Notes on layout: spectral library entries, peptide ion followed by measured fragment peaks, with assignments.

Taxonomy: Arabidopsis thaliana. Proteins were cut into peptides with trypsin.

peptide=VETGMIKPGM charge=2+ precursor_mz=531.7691
140.069   3; 155.081   7 <internal PG>; 157.132   12; 159.075   6 <internal TG>; 173.091   4; 183.148   7; 185.091   7; 185.127   24;
187.086   6; 195.075   12; 201.122   100 <a2>; 213.085   41 <internal ET-H2O>; 215.914   4; 216.172   4; 227.140   5; 229.116   75 <b2>;
231.096   14 <internal ET>; 231.170   22; 238.117   29; 242.185   36 <internal IK>; 252.098   6; 266.112   11; 270.906   6; 272.169   11;
284.123   74; 290.113   72 <internal TGM>; 302.130   83; 304.130   72 <y3>; 307.140   8; 325.150   9; 369.213   20; 375.203   9;
387.220   12; 397.206   13; 403.199   39 <internal TGMI>; 415.218   8; 432.227   59 <y4>; 445.643   8; 513.493   8; 545.311   37 <y5>;
643.286   8; 676.357   10 <y6>; 733.367   26 <y7>; 834.416   85 <y8>; 900.078   10; 963.466   12 <y9>
P(correct): 99%

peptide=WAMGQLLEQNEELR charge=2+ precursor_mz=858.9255
147.113   4; 158.096   8; 159.091   23 <Imm-W>; 166.263   3; 166.689   2; 170.061   3; 175.086   2; 175.119   15 <y1>;
186.088   6 <internal GQ>; 187.087   4; 213.103   5; 230.077   8; 230.130   25 <a2>; 231.985   3; 241.098   6; 242.151   3 <internal QL>;
258.124   40 <b2>; 261.157   3; 283.145   4; 286.140   3; 288.203   13 <y2>; 299.169   6 <internal GQL>; 317.129   13 <internal MGQ>; 344.141   4;
373.466   4; 374.175   4; 377.147   13; 389.164   8 <b3>; 402.214   4; 417.245   8 <y3>; 430.209   7 <internal MGQL>; 529.221   6;
557.218   12 <b5-NH3>; 574.241   6 <b5>; 648.346   7; 660.329   12 <y5>; 687.331   8 <b6>; 771.365   6 <y6-NH3>; 788.389   30 <y6>; 800.445   5;
809.879   5; 850.414   19 <p-NH3++>; 910.411   5; 917.431   78 <y7>; 960.940   30; 989.472   9; 1012.489   7; 1017.990   11;
1030.517   100 <y8>; 1037.487   6; 1090.513   6; 1143.600   70 <y9>; 1271.673   21; 1328.673   75 <y11>; 1459.720   46 <y12>
P(correct): 99%

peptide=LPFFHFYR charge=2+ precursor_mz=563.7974
147.113   3; 173.129   5; 175.119   14 <y1>; 182.692   3; 183.149   11 <a2>; 187.143   4; 199.181   3; 201.124   3;
211.144   12 <b2>; 217.135   24 <internal PF-CO>; 233.166   4; 245.128   17 <internal PF>; 260.199   3; 285.134   8 <internal FH>; 311.660   10 <y4++>; 321.079   4;
338.185   6 <y2>; 385.190   4 <y5++>; 392.197   4 <internal PFF>; 419.188   6; 432.204   9 <internal FFH>; 458.728   10 <y6++>; 485.251   18 <y3>; 507.254   100 <y7++>;
529.258   5 <internal PFFH>; 611.292   6; 622.310   43 <y4>; 732.346   5; 769.377   57 <y5>; 867.458   11; 900.418   5; 916.446   65 <y6>;
930.161   6; 1013.500   25 <y7>
P(correct): 99%

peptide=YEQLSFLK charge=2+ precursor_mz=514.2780
140.245   3; 140.309   4; 147.044   10; 147.113   25 <y1>; 167.622   4; 175.118   5; 179.198   4; 187.144   6;
202.087   11; 233.166   5; 235.108   9 <internal SF>; 242.151   11 <internal QL>; 260.199   22 <y2>; 265.119   100 <a2>; 293.114   38 <b2>; 320.938   8;
330.179   9; 407.264   19 <y3>; 421.169   12 <b3>; 458.236   17; 459.220   6; 488.313   6; 494.298   59 <y4>; 504.270   7;
587.315   20; 607.383   42 <y5>; 700.399   18; 717.428   15 <y6-H2O>; 718.416   56 <y6-NH3>; 735.439   82 <y6>; 847.463   10 <y7-NH3>; 864.482   61 <y7>;
1054.291   8
P(correct): 99%

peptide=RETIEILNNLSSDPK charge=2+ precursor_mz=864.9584
147.112   7 <y1>; 159.091   2; 169.097   2; 175.118   2; 226.118   1; 226.154   5 <y2-H2O>; 231.096   1 <internal ET>; 244.164   51 <y2>;
299.137   8; 327.131   3; 391.158   1; 446.228   1 <y4>; 473.272   1; 517.219   1; 533.255   1 <y5>; 543.352   1;
587.271   1; 629.321   4 <b5>; 742.410   2 <b6>; 760.382   1 <y7>; 786.273   1; 791.327   1; 826.464   1; 847.441   1;
874.442   6 <y8>; 925.432   1; 954.297   1; 969.536   1 <b8>; 987.516   10 <y9>; 992.551   7; 1039.454   1; 1083.570   5 <b9>;
1175.602   1; 1254.563   1; 1283.677   1 <b11>; 1340.692   4; 1370.740   1 <b12>; 1413.769   3; 1485.750   100 <b13>
P(correct): 99%